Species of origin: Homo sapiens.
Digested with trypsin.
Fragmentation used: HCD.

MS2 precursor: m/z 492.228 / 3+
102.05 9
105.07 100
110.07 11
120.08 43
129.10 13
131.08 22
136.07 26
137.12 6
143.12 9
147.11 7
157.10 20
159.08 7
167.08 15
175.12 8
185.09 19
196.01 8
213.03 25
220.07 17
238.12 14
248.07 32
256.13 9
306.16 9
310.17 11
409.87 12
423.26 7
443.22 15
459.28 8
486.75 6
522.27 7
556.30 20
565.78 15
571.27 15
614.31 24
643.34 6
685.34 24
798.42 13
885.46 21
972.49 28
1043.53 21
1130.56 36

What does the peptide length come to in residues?
Residues: 13.

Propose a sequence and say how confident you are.
SC[+57.0215]PSASSLEIHMR
Certainty: 0.99

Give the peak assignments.
- 102.05: imm(E)
- 110.07: imm(H)
- 131.08: internal SA-28
- 157.10: internal PS-28
- 159.08: internal SA
- 167.08: internal PS-18
- 175.12: y1
- 185.09: internal PS
- 220.07: a2
- 238.12: internal PSA-18
- 248.07: b2
- 256.13: internal PSA
- 306.16: y2
- 409.87: y11(3+)
- 443.22: y3
- 486.75: y8(2+)
- 522.27: y9(2+)
- 556.30: y4
- 565.78: y10(2+)
- 614.31: y11(2+)
- 685.34: y5
- 798.42: y6
- 885.46: y7
- 972.49: y8
- 1043.53: y9
- 1130.56: y10